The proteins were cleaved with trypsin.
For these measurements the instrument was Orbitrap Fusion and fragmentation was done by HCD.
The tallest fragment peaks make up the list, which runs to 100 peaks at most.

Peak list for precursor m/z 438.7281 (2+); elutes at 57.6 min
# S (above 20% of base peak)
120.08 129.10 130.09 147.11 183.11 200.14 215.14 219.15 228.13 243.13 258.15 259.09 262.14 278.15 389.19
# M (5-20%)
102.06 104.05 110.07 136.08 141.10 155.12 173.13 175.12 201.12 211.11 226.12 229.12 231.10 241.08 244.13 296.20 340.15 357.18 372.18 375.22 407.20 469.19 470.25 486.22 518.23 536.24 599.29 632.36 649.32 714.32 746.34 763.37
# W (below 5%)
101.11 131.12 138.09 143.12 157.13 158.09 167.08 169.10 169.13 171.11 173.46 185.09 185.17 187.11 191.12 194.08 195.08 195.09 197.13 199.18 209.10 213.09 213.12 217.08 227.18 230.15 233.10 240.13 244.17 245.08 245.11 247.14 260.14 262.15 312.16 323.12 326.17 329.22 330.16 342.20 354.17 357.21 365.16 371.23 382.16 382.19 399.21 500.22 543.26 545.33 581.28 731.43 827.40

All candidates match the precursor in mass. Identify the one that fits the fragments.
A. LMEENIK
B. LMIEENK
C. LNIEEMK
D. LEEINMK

The answer is LNIEEMK, option C. Ion matches (b and y): 3 for A, 3 for B, 8 for C and 6 for D.

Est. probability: 99%
Peak assignments: y1 = 147.11, y2 = 278.15, y1-H2O = 129.10, b2 = 228.13, a2 = 200.14, y3-H2O = 389.19, y1-NH3 = 130.09, b2-NH3 = 211.11, y4 = 536.24, y4-H2O = 518.23, y3 = 407.20, y5 = 649.32, y6-NH3 = 746.34, int NIE = 357.18, immonium E = 102.06, y6 = 763.37, immonium M = 104.05, int NIEE = 486.22, y2-H2O = 260.14, immonium K = 101.11, y6(2+) = 382.19
Looks chimeric with: LEELLDEAHSR (3+), giving y1 = 175.12, b2 = 243.13, y2 = 262.15, b3 = 372.18, y3 = 399.21, y4 = 470.25, y5 = 599.29, y6 = 714.32, y7 = 827.40